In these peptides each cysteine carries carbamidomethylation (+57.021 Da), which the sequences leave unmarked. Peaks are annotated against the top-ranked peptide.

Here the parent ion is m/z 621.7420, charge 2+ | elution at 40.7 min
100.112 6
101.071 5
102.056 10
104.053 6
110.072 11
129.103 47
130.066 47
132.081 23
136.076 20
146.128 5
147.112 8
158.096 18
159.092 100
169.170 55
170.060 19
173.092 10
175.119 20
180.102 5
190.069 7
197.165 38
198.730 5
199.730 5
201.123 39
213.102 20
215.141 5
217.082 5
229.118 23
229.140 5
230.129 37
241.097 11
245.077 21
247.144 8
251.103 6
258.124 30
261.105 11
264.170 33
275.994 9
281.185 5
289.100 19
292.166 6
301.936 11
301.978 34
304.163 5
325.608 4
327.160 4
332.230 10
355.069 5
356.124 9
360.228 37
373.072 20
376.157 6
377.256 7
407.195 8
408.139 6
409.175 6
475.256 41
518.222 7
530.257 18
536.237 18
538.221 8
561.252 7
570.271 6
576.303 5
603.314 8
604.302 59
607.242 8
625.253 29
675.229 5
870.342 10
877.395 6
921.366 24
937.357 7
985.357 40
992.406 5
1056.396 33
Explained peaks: 102.056 imm E; 104.053 imm M; 129.103 y1-18; 147.112 y1; 159.092 imm W; 230.129 a2; 258.124 b2; 409.175 y3; 538.221 y4; 561.252 y5-64; 607.242 y5-18; 625.253 y5; 870.342 y7; 921.366 y8-64; 985.357 y8; 1056.396 y9
Best hit: WADNMSEM(ox)DK
Chance of being right: 99%
Precursor error: +0.1 ppm
Explained intensity: 31%
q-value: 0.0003
Precursor neutral mass: 1241.469 Da
Order not fixed by the main ion series: N4-M5, M8-D9

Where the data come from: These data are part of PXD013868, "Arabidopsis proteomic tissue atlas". Sample organism: Arabidopsis thaliana. Recorded for this sample: strain: Columbia-0; genotype: wild type. The digest was prepared with trypsin. Fragmentation by HCD; spectra measured on Q Exactive HF.